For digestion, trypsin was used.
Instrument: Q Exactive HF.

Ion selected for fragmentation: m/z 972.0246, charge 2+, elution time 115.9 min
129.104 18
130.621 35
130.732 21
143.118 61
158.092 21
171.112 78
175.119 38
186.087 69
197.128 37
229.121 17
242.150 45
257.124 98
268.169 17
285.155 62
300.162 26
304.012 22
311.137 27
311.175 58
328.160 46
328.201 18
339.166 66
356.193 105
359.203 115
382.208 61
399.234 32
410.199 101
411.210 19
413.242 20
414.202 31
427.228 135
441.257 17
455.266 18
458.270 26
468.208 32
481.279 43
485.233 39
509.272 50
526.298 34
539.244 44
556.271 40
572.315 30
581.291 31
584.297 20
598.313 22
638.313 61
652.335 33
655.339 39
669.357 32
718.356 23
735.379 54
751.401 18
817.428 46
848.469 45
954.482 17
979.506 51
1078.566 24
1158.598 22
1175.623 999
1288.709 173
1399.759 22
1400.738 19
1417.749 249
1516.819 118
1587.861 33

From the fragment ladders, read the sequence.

Precursor record: m/z 972.0246 | charge 2+ | neutral mass 1942.035 Da.

y series, read from the C-terminus, starting from water plus a proton (19.018):
y1 175.119: +156.101 = R
y3 359.203: +184.084 = a gap (could be P + S, in either order)
y4 458.270: +99.067 = V
y5 572.315: +114.045 = N
y6 735.379: +163.064 = Y
y7 848.469: +113.090 = L/I
y8 979.506: +131.037 = M
y9 1078.566: +99.060 = V
y10 1175.623: +97.057 = P
y11 1288.709: +113.086 = L/I
y12 1417.749: +129.040 = E
y13 1516.819: +99.070 = V
y14 1587.861: +71.042 = A
How far from the last y ion to MH+? 355.18 = residues left unassigned

b ladder (N-terminus first), start = proton (1.007):
b2 171.112: +170.105 = a gap (could be A + V, or G + L/I, in either order)
b3 242.150: +71.038 = A
b4 356.193: +114.043 = N
b5 427.228: +71.035 = A
b6 526.298: +99.070 = V
b7 655.339: +129.041 = E

Result: [170.105 Da]ANAVELPVMLYNV[184.084 Da]R, incomplete where a mass is shown. L = Leu or Ile.

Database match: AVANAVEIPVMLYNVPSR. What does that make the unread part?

170.105 Da is AV, whose residues add up to 170.106.
184.084 Da is PS, whose residues add up to 184.085.
Its calculated mass is 1942.035 Da, and the precursor gives 1942.035.

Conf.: near certain
Annotated peaks: 175.119 y1+; 359.203 y3+; 458.270 y4+; 572.315 y5+; 735.379 y6+; 848.469 y7+; 979.506 y8+; 1078.566 y9+; 1175.623 y10+; 1288.709 y11+; 1417.749 y12+; 1516.819 y13+; 1587.861 y14+; 171.112 b2+; 242.150 b3+; 356.193 b4+; 427.228 b5+; 526.298 b6+; 655.339 b7+; 158.092 y1-NH3+; 718.356 y6-NH3+; 1158.598 y10-NH3+; 1400.738 y12-NH3+; 339.166 b4-NH3+; 410.199 b5-NH3+; 509.272 b6-NH3+; 638.313 b7-NH3+; 751.401 b8-NH3+; 143.118 a2+; 399.234 a5+; 186.087 internal AN; 197.128 internal PV; 257.124 internal ANA; 285.155 internal VAN; 413.242 internal AVEI